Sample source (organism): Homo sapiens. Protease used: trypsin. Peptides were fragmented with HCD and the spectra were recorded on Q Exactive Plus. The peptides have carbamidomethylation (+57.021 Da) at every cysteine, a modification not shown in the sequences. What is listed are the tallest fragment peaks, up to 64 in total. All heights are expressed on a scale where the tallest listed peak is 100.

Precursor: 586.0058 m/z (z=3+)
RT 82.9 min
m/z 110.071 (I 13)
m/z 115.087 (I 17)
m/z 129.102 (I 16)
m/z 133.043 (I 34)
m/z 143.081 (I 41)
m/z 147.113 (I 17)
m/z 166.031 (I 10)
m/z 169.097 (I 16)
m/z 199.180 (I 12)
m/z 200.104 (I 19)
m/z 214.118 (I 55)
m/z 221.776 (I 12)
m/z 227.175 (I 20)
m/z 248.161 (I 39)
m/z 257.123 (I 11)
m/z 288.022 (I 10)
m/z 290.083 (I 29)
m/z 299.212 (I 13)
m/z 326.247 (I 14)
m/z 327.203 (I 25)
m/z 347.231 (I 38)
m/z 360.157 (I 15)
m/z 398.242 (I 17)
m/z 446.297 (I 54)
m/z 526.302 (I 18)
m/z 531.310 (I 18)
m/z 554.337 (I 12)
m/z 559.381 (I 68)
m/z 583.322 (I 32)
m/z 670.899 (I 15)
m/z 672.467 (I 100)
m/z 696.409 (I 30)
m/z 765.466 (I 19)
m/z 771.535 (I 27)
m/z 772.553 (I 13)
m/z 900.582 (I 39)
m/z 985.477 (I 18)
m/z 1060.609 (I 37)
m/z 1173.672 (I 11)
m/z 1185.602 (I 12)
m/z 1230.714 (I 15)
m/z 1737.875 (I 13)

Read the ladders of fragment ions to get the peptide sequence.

For the precursor at m/z 586.0058 in charge state 3+, the neutral mass is 1754.996 Da.

y series, reading in from the C-terminus, initial value water plus a proton (19.018):
y1 147.113: +128.095 = K
y2 248.161: +101.048 = T
y3 347.231: +99.070 = V
y4 446.297: +99.066 = V
y5 559.381: +113.084 = L/I
y6 672.467: +113.086 = L/I
y7 771.535: +99.068 = V
y8 900.582: +129.047 = E
y9 1060.609: +160.027 = C(+57.02)
y11 1230.714: +170.105 = a gap that fits A + V, or G + L/I (order open)
Last y -> MH+ (whole peptide): 525.29 = a gap of unknown composition

b ions, from the N-terminus, starting at a proton (1.007):
b2 143.081: +142.074 = perhaps A + A
b3 214.118: +71.037 = A
b4 327.203: +113.085 = L/I
b5 398.242: +71.039 = A
b6 526.302: +128.060 = Q
b7 583.322: +57.020 = G
b8 696.409: +113.087 = L/I
b10 985.477: +289.068 = a gap that fits C(+57.02) + E (order open)

Combined: [142.074 Da]ALAQGLCEVLLVVTK. These steps give only the mass of each gap. Each L may be isoleucine.

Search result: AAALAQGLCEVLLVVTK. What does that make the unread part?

Gap 142.074 -> AA (142.074)
Whole peptide: calculated 1754.996 Da, measured 1754.996.

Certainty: 99%
Assigned peaks:
ion	m/z
a2	115.087
y1-H2O	129.102
imm. C(cam)	133.043
b2	143.081
y1	147.113
internal LL-CO	199.180
internal AQ	200.104
b3	214.118
internal LL	227.175
y2	248.161
internal AQG	257.123
internal CE	290.083
internal VLL	326.247
b4	327.203
y3	347.231
b5	398.242
y4	446.297
b6	526.302
y5	559.381
b7	583.322
y6	672.467
b8	696.409
y7	771.535
y8	900.582
b10	985.477
y9	1060.609
y11	1230.714